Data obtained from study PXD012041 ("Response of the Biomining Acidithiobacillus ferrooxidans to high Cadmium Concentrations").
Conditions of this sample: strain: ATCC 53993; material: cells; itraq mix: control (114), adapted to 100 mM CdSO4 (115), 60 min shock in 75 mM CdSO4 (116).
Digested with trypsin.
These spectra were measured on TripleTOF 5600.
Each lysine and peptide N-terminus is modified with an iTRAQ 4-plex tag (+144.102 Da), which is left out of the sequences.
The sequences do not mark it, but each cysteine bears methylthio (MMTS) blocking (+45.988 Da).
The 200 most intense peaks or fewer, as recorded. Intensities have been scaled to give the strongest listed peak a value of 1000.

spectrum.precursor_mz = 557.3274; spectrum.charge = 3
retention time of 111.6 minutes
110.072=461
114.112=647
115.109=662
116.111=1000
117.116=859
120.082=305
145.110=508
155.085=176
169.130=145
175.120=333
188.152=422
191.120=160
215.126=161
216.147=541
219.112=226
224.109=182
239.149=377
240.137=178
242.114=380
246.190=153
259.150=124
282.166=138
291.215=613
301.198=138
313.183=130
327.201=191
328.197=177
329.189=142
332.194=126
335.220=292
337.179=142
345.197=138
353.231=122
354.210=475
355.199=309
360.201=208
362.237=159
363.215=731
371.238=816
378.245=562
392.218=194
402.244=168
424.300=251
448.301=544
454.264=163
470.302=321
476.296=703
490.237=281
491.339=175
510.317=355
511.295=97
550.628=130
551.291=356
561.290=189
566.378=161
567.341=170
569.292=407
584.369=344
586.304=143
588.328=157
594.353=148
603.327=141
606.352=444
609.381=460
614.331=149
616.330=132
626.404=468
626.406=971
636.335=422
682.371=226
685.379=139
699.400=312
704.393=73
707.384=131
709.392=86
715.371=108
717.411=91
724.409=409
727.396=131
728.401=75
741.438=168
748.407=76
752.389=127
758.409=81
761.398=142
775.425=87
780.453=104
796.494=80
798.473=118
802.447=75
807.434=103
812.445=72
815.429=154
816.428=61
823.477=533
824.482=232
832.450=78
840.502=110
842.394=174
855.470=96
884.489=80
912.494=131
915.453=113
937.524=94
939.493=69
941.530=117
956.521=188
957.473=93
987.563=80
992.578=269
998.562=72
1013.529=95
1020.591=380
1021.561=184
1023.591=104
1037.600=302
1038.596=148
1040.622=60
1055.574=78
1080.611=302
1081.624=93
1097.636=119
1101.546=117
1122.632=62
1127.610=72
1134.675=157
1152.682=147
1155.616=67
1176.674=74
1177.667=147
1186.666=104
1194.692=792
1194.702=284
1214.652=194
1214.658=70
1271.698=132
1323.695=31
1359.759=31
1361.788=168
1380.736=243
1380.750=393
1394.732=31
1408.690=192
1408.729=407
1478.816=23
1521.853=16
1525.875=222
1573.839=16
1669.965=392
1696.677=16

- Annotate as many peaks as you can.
  m/z 114.11: reporter ion
m/z 115.11: reporter ion
m/z 116.11: reporter ion
m/z 117.12: reporter ion
m/z 120.08: F immonium
m/z 145.11: cleaved tag
m/z 175.12: y1
m/z 188.15: a1
m/z 216.15: b1
m/z 242.11: int(PGS)
m/z 335.22: a2
m/z 345.20: b2-18
m/z 353.23: y3-18
m/z 354.21: y3-17
m/z 355.20: int(LPGS)
m/z 363.22: b2
m/z 371.24: y3
m/z 448.30: a3
m/z 454.26: int(PGSLV)
m/z 476.30: b3
m/z 510.32: y4-17
m/z 569.29: int(PGSLVD)
m/z 609.38: y5-17
m/z 626.41: y5
m/z 699.40: b6-18
m/z 717.41: b6
m/z 724.41: y6-17
m/z 741.44: y6
m/z 823.48: y7-17
m/z 824.48: y7-17+i
m/z 840.50: y7
m/z 1023.59: y9-17
m/z 1040.62: y9
m/z 1080.61: y10-17
m/z 1081.62: y10-17+i
m/z 1097.64: y10
m/z 1176.67: y11-18
m/z 1177.67: y11-17
m/z 1194.69: y11
m/z 1478.82: b13-17

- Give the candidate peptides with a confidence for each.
  AFLPGSLVDVRPVR - 99%